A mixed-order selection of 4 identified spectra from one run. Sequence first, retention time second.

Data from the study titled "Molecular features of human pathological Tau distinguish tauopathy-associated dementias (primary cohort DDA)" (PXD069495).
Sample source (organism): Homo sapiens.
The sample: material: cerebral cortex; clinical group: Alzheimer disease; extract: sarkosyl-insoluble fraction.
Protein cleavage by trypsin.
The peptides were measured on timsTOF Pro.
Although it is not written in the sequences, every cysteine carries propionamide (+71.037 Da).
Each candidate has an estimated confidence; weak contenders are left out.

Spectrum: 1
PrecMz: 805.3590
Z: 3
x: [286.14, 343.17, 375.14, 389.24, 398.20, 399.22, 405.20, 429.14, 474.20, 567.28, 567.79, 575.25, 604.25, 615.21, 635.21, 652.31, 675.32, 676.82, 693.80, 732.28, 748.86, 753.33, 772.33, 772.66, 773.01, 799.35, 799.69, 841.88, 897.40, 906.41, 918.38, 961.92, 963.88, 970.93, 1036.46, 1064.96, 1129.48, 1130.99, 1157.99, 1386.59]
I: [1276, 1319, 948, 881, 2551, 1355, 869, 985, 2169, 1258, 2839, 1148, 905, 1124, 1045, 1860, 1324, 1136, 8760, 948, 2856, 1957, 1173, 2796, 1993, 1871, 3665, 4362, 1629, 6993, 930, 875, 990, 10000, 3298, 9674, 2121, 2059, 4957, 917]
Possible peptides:
1) VGEGMEEGEFSEAREDMAALEK: 99%
Peak annotations:
y17++	970.93
y19++	1064.96
y8	906.41
y21++	1157.99
y15++	841.88
prec-NH3+++	799.69
y18++	1036.46
y13++	748.86
y21+++ isotope	772.66
b5	474.20
y20++	1129.48
y20+++	753.33
prec-H2O+++	799.35
y16-H2O++	897.40
y12++	675.32
b4	343.17
b3	286.14
y10++	567.28
y21+++	772.33
b7	732.28
y3	389.24
y17-H2O++	961.92
Retention time: 68.0 min

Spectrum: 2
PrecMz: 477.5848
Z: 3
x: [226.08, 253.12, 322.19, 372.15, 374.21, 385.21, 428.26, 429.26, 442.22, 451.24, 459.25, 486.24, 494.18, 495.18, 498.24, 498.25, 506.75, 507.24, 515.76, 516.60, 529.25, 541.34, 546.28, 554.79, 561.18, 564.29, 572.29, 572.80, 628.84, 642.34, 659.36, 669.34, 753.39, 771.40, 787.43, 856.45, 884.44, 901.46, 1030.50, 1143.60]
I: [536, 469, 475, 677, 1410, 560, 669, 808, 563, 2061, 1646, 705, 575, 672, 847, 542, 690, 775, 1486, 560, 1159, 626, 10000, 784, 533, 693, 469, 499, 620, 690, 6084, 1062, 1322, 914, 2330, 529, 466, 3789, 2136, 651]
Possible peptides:
1) SSLLENQISHFR: 99%
Peak annotations:
y4	546.28
y5	659.36
y7	901.46
y6	787.43
y8	1030.50
y7++	451.24
y3	459.25
y8++	515.76
y4-NH3	529.25
y8-NH3++	507.24
y8-H2O++	506.75
y5-NH3	642.34
internal ENQ	372.15
y9	1143.60
y10++	628.84
y3-NH3	442.22
y6-H2O++	385.21
y9++ isotope	572.80
y2	322.19
y9++	572.29
y7-NH3	884.44
Retention time: 51.7 min

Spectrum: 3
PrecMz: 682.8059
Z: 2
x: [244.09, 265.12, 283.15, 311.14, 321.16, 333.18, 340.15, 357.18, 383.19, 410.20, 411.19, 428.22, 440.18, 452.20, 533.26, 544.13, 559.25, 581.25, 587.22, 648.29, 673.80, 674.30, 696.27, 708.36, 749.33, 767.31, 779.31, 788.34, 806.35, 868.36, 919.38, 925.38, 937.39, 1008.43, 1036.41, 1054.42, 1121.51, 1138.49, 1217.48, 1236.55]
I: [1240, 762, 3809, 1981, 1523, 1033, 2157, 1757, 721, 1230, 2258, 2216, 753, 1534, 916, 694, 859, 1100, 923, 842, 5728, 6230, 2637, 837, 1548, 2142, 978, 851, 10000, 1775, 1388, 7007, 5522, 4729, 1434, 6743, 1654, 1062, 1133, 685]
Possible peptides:
1) QDLAMGTDAEGEK: 99%
Peak annotations:
y8	806.35
prec-NH3++	674.30
prec-H2O++	673.80
y9	937.39
y10	1008.43
b4-NH3	411.19
b4	428.22
b3-NH3	340.15
b3	357.18
y11	1121.51
y7	749.33
y9-H2O	919.38
b2	244.09
b4-H2O	410.20
y3	333.18
y5	533.26
b5	559.25
y8-H2O	788.34
y6	648.29
y12	1236.55
Retention time: 34.3 min

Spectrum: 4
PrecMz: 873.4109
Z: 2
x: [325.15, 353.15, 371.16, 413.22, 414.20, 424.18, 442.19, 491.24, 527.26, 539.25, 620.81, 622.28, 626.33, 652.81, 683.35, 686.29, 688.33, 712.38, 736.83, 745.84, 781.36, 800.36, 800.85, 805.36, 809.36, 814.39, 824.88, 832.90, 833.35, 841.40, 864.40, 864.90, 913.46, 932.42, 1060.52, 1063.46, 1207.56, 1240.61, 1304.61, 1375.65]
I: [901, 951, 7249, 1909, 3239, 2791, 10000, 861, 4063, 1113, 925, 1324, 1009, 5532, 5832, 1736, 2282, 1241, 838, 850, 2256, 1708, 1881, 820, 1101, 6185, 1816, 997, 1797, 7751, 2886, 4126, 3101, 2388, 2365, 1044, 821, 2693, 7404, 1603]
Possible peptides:
1) PSADAPM[+15.9949]FVMGVNHEK: 95%
Peak annotations:
b5	442.19
prec-CH4SO++	841.40
y11	1304.61
b4	371.16
y7	814.39
y6	683.35
y11++	652.81
prec-NH3++	864.90
y4	527.26
a5	414.20
y8	913.46
prec-H2O++	864.40
b5-H2O	424.18
y11-CH4SO	1240.61
b9	932.42
y9	1060.52
y12++	688.33
y14++	781.36
y3	413.22
b15++ isotope	800.85
y15++	824.88
b8	833.35
b7	686.29
b15++	800.36
y12	1375.65
b7-CH4SO	622.28
b6	539.25
b10	1063.46
y5	626.33
b4-H2O	353.15
y11-CH4SO++	620.81
internal PM[+15.9949]FV	491.24
y13++	745.84
y13-H2O++	736.83
y10	1207.56
a8	805.36
Retention time: 66.8 min